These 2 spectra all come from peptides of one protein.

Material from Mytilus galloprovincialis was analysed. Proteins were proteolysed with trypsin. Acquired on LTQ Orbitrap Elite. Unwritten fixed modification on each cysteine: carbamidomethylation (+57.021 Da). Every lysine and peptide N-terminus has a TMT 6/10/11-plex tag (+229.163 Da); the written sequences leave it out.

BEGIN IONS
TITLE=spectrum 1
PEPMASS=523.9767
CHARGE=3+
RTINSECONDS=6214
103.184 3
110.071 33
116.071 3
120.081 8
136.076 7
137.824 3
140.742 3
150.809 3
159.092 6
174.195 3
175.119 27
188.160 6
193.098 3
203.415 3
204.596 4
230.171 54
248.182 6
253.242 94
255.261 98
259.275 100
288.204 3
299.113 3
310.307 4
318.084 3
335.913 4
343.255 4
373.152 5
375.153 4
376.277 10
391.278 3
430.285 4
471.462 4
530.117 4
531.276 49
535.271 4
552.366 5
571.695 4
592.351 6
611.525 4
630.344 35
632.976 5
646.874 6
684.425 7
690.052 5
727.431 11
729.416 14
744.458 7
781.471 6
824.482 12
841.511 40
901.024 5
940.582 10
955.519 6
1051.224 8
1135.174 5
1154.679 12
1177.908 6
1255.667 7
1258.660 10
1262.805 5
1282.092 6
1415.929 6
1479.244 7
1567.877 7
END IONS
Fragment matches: imm. W = 159.09, y1 = 175.12, intact tag = 230.17, b2 = 531.28, b3 = 630.34, y4-17 = 727.43, b4 = 729.42, y4 = 744.46, y5-17 = 824.48, y5 = 841.51, y6 = 940.58, y8 = 1154.68
Shortlist:
- WDVVPPKDR, probability 0.99

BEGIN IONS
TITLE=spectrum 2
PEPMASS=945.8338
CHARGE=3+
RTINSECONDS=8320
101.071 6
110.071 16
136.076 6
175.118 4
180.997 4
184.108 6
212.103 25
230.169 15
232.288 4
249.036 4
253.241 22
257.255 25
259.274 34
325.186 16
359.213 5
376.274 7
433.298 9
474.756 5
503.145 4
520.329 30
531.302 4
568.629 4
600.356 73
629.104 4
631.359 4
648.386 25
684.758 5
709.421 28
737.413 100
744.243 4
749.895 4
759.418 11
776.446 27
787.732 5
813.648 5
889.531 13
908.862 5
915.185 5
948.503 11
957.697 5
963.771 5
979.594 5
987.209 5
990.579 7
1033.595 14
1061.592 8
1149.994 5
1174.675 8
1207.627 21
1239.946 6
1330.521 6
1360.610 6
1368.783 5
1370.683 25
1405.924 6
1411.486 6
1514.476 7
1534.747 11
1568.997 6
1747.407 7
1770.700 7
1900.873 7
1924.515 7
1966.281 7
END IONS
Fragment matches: imm. Q = 101.07, imm. H = 110.07, imm. Y = 136.08, PN-28 internal = 184.11, PN internal = 212.10, intact tag = 230.17, PNI internal = 325.19, b1 = 359.21, y1 = 376.27, y2 = 433.30, b6^2 = 474.76, y3 = 520.33, b7^2 = 531.30, b3 = 600.36, y4-17 = 631.36, y4 = 648.39, a4 = 709.42, b4 = 737.41, y5-17 = 759.42, y5 = 776.45, y6 = 889.53, b6 = 948.50, y7 = 990.58, a7 = 1033.60, b7 = 1061.59, b8 = 1174.68, y9 = 1207.63, y10 = 1370.68
Shortlist:
- ELQHPNIIQYYGCTLQQSGK, probability 0.99

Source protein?
Receptor-interacting serine/threonine-protein kinase 5 (MGAL_10B022199, A0A8B6D3Z5).

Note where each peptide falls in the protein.
WDVVPPKDR (301-309), ELQHPNIIQYYGCTLQQSGK (736-755).

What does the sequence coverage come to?
29 of 965 amino acid residues (3%).